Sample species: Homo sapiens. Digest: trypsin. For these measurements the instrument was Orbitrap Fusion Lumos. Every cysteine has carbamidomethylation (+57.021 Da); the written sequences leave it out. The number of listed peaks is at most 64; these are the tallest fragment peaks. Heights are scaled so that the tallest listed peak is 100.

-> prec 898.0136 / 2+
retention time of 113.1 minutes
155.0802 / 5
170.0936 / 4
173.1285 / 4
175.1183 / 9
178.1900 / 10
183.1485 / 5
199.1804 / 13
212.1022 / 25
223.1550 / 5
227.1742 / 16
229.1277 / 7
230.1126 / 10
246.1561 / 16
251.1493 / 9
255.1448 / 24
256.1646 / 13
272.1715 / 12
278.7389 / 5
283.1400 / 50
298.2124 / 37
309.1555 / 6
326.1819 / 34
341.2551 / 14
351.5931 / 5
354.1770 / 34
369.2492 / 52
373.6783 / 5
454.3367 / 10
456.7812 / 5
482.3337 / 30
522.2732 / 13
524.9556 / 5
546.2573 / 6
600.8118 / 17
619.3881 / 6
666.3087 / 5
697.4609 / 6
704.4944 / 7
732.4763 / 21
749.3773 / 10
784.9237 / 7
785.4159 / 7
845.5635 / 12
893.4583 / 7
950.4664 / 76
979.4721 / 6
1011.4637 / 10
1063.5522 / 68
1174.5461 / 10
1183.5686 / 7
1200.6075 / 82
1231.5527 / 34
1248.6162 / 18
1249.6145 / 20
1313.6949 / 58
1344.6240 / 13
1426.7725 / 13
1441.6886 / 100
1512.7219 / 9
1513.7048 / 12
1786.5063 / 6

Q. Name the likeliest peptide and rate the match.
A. LLAAILHLGNLQYEAR
Match probability: 99%

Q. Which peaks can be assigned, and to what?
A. 1200.6075 = y10 | 950.4664 = y8 | 1063.5522 = y9 | 1313.6949 = y11 | 369.2492 = b4 | 298.2124 = b3 | 482.3337 = b5 | 732.4763 = b7 | 600.8118 = y10++ | 246.1561 = y2 | 227.1742 = b2 | 341.2551 = a4 | 1426.7725 = y12 | 199.1804 = a2 | 256.1646 = int(LAA) | 845.5635 = b8 | 454.3367 = a5 | 251.1493 = int(LH) | 175.1183 = y1 | 784.9237 = y14++ | 893.4583 = y7 | 229.1277 = y2-NH3 | 1183.5686 = y10-NH3 | 666.3087 = y5 | 223.1550 = int(LH-CO)

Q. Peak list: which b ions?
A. b2, b3, b4, b5, b7 and b8.

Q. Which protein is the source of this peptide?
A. Unconventional myosin-VIIa (MYO7A, Q13402), residues 321 to 336.

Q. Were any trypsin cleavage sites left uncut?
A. No, none.